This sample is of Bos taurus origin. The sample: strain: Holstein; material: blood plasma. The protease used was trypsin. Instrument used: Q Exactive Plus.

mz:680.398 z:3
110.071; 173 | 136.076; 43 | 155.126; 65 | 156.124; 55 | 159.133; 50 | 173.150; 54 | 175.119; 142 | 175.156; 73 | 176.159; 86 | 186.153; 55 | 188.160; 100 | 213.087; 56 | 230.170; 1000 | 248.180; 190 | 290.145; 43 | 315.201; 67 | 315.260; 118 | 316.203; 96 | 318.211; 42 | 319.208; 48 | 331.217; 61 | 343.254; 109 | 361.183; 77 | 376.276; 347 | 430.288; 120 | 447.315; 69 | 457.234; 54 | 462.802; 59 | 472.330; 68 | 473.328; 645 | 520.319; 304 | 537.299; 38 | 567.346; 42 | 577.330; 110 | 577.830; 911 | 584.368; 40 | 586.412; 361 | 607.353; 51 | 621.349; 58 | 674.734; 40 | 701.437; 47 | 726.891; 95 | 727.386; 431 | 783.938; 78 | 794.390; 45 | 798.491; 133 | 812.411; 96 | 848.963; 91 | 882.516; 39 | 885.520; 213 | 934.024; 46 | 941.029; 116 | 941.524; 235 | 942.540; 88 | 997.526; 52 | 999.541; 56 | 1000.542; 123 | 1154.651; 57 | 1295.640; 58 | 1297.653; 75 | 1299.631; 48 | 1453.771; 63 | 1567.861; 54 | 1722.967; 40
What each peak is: 376.276 = y1 +K(+229.16), 473.328 = y2 +P, 586.412 = y3 +L, 701.437 = y4 +D, 798.491 = y5 +P, 885.520 = y6 +S, 1000.542 = y7 +D, 537.299 = y10(3+) +HK(+229.16)D, 848.963 = y11(2+) +S, 343.254 = b1 +(+229.16)-L, 430.288 = b2 +S, 567.346 = b3 +H, 462.802 = b4(2+) +K(+229.16), 520.319 = b5(2+) +D, 1154.651 = b6 +D, 577.830 = b6(2+), 621.349 = b7(2+) +S, 1453.771 = b9 +PD, 727.386 = b9(2+), 783.938 = b10(2+) +L, 315.260 = a1, 674.734 = precursor-NH3(3+), 213.087 = internal-PD, 110.071 = imm(H), 230.170 = tag ion
Hits:
#1 (+229.16)-LSHK(+229.16)DDSPDLPK(+229.16) (confidence 99%)
Modifications: a TMT 6/10/11-plex tag on the N-terminus, a TMT 6/10/11-plex tag on K4 and a TMT 6/10/11-plex tag on K12
Formula: C82[13C]12H154N19[15N]3O27
Theoretical neutral mass: 2038.1667 Da
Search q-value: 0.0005
Protein: Albumin (ALB, P02769)
Location: 127-138
Taxon: Bos taurus
Neutral mass: 2038.172 Da
Specificity: one end was not made by the enzyme